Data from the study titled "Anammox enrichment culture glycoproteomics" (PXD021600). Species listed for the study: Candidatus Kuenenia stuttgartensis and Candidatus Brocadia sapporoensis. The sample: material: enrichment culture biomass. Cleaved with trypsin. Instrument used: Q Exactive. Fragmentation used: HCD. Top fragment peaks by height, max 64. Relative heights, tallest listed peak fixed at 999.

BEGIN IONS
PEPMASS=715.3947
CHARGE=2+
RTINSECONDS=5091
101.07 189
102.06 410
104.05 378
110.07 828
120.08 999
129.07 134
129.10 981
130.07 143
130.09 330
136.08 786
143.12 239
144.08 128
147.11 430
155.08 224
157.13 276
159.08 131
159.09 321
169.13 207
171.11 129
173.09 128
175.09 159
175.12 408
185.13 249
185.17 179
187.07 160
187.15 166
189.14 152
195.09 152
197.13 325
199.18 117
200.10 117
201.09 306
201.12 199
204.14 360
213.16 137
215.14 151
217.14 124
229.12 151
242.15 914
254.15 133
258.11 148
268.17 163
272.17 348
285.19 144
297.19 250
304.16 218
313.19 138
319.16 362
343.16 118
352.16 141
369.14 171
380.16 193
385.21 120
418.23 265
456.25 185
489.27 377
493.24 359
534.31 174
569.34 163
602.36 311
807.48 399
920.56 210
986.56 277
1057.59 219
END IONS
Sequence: AGLMAGDVILAVDGK
ID confidence: almost certain, 99%
Modified residues: none
Calculated monoisotopic mass: 1428.7647 Da
Mass error: +7.1 ppm
Backbone bonds with an ion: 10 of 14
Observed mass: 1428.775 Da
Order not shown by the fragments: A1-G2, G6-I9
Peak identities: 129.10 y1-H2O; 242.15 b3; 147.11 y1; 104.05 imm(M); 489.27 y5; 319.16 y3; 204.14 y2; 130.09 y1-NH3; 602.36 y6; 986.56 y10; 418.23 y4; 1057.59 y11; 101.07 a2; 129.07 b2; 385.21 internal GDVI; 343.16 internal AGDV